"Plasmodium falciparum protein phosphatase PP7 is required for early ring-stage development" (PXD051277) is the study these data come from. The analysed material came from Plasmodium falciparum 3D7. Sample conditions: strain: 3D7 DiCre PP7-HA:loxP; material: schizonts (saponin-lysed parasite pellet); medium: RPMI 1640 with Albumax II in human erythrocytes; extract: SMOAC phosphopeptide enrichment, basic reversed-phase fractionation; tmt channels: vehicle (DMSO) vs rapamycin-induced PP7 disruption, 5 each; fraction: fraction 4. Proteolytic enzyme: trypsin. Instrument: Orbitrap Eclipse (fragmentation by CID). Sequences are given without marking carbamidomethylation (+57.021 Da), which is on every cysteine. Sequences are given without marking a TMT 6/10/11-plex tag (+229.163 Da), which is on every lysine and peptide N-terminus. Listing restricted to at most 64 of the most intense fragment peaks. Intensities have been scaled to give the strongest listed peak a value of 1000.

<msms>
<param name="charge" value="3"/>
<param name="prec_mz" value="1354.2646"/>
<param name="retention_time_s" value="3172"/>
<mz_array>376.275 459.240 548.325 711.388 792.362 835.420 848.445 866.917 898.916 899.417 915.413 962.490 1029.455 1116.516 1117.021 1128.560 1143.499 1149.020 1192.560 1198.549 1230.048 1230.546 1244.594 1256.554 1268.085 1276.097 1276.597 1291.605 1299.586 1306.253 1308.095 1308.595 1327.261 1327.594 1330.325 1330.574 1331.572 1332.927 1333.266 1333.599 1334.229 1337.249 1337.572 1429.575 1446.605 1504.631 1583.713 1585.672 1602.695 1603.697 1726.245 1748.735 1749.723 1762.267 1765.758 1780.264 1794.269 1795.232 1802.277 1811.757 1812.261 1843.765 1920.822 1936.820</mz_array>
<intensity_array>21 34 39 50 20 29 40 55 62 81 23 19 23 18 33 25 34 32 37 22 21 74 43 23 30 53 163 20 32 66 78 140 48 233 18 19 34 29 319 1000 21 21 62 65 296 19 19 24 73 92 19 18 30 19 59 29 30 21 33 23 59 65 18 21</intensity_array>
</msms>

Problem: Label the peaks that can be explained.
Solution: 376.275 (y1 +K), 548.325 (y3 +GD), 711.388 (y4 +Y), 848.445 (y5 +H), 962.490 (y6 +N), 1256.554 (y8 +M[Oxidation]M[Oxidation]), 1583.713 (y11 +NNV), 792.362 (y11(2+)), 898.916 (y13(2+) +NV), 1230.048 (y19(2+)), 1308.095 (y21(2+) +GV), 459.240 (b2 +ND), 915.413 (b6), 1029.455 (b7 +N), 1143.499 (b8 +N), 1331.572 (b10 +ST), 1446.605 (b11 +D), 1602.695 (b13 +GV), 1765.758 (b14 +Y), 1936.820 (b16 +GN), 1192.560 (y8-64), 866.917 (y13-64(2+)), 1276.097 (y21-64(2+)), 1299.586 (y21-17(2+)), 1429.575 (b11-17), 1585.672 (b13-17), 1748.735 (b14-17), 1332.927 (prec-64(3+)), 899.417 (y13(2+) isotope), 1308.595 (y21(2+) isotope), 1603.697 (b13 isotope)

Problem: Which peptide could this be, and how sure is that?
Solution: NDNNNNNNSTDGVYGNNVDNVNNVM[Oxidation]M[Oxidation]NHYGDK, probability 99%